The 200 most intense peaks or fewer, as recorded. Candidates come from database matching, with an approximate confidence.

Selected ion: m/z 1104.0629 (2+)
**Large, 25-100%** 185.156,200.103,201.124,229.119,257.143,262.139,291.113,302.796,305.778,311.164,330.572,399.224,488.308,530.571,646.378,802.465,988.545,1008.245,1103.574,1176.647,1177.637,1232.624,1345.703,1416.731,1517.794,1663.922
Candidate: DIIGYQTAIEDWGVASLIDK, probability 99%
Modified residues: none
Formula: C100H155N23O33
Calculated monoisotopic mass: 2206.1158 Da
Error: -2.0 ppm
Share of listed intensity explained: 56%
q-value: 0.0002
From protein: Exocyst complex component SEC10 (SEC10, Q06245)
Residues: 793-812
Protein's organism: Saccharomyces cerevisiae
Measured neutral mass: 2206.111 Da
Order not shown by the fragments: D1-I2, I3-G4, Y5-Q6, E10-D11, G13-V14, A15-S16, D19-K20
What each peak is: 262.139 = y2 | 488.308 = y4 | 646.378 = y6 | 802.465 = y8 | 988.545 = y9 | 1232.624 = y11 | 1345.703 = y12 | 1416.731 = y13 | 1517.794 = y14 | 229.119 = b2 | 399.224 = b4 | 201.124 = a2

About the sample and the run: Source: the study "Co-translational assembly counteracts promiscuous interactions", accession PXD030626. Sample origin: Saccharomyces cerevisiae. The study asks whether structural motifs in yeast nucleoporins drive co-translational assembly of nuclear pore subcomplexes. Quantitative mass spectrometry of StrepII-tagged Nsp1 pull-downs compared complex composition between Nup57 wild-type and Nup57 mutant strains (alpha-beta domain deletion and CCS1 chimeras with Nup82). Recorded for this sample: material: affinity pull-down eluate. The enzyme used for digestion was trypsin. MS/MS acquired on Orbitrap Fusion Lumos. Multiply charged fragments may be listed at their singly charged m/z, since the data were charge-deconvoluted.